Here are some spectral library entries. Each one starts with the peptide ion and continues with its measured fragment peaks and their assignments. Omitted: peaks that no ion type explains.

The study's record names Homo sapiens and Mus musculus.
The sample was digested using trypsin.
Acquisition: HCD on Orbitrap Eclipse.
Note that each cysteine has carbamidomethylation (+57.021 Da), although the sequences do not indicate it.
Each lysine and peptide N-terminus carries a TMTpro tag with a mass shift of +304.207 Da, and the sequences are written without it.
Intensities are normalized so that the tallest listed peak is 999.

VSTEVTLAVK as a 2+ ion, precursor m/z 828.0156
[201.123, 79](int VT) [300.119, 94](int STE-H2O) [305.215, 608](tag ion) [318.129, 78](int STE) [376.288, 511](a1)
[404.283, 865](b1) [451.320, 835](y1) [491.315, 348](b2) [550.389, 447](y2) [592.363, 218](b3)
[621.426, 404](y3) [693.411, 197](a4) [703.394, 104](b4-H2O) [721.405, 999](b4) [734.510, 181](y4)
[792.479, 138](a5) [820.474, 622](b5) [835.557, 238](y5) [903.510, 425](b6-H2O) [921.520, 642](b6)
[934.626, 70](y6) [1016.594, 311](b7-H2O) [1034.604, 323](b7) [1105.642, 406](b8) [1204.711, 147](b9)
Match probability: 99%

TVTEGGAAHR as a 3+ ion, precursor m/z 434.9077
[156.593, 49](y2++) [158.092, 105](y1-NH3) [175.119, 466](y1) [192.111, 49](y3++) [209.103, 97](int AH)
[227.630, 56](y4++) [295.151, 123](y2-NH3) [305.215, 169](tag ion) [312.178, 157](y2) [366.189, 125](y3-NH3)
[378.268, 160](a1) [383.215, 231](y3) [406.262, 999](b1) [454.252, 99](y4) [477.336, 130](a2)
[487.320, 106](b2-H2O) [505.331, 367](b2) [511.274, 155](y5) [551.269, 62](y6-NH3) [568.295, 498](y6)
[588.368, 230](b3-H2O) [606.378, 126](b3) [679.327, 86](y7-H2O) [697.337, 167](y7) [798.384, 54](y8)
Match probability: 99%

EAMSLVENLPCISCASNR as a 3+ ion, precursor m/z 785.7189
[175.119, 100](y1) [201.123, 59](int SL) [226.082, 63](int EN-H2O) [229.118, 75](int VE) [230.096, 109](int PC-CO)
[244.093, 64](int EN) [258.091, 227](int PC) [305.215, 70](tag ion) [371.175, 61](int LPC) [376.194, 44](y3)
[434.257, 162](b1) [447.231, 45](y4) [505.295, 234](b2) [532.734, 48](y9++) [607.262, 64](y5)
[608.339, 42](a3) [636.335, 240](b3) [694.294, 266](y6) [695.372, 48](a4) [705.356, 490](b4-H2O)
[723.367, 674](b4) [807.378, 165](y7) [808.455, 102](a5) [818.440, 209](b5-H2O) [836.451, 652](b5)
[935.519, 174](b6) [967.408, 178](y8) [1047.438, 95](y9-NH3) [1064.461, 999](y9) [1064.558, 115](b7)
[1177.545, 46](y10) [1178.604, 66](b8) [1291.587, 43](y11)
Match probability: 99%